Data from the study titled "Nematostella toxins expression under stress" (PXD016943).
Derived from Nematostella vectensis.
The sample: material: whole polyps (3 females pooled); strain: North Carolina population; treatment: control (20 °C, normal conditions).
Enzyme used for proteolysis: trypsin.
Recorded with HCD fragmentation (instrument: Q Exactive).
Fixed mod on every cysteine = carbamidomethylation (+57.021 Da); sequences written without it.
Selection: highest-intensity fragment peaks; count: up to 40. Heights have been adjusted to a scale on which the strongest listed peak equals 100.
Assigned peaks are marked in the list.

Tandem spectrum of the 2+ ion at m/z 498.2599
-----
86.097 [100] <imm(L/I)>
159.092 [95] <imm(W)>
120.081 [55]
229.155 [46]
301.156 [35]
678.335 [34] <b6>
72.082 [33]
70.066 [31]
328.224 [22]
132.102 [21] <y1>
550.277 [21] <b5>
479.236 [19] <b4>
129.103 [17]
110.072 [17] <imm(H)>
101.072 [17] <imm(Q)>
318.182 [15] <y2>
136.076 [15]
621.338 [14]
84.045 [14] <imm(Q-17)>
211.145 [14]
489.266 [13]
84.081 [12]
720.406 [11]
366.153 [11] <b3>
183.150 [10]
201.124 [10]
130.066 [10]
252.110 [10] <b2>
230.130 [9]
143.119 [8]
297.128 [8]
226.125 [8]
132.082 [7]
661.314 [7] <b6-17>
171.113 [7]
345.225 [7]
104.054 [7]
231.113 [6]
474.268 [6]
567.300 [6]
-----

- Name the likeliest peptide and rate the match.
  HNNIAQWL
Assignment confidence: high, 99%

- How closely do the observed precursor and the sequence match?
  Theoretical m/z = 498.2565, thus error = +6.8 ppm.

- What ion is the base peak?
  The signal at m/z 86.097 corresponds to imm(L/I), namely the immonium ion of leucine or isoleucine.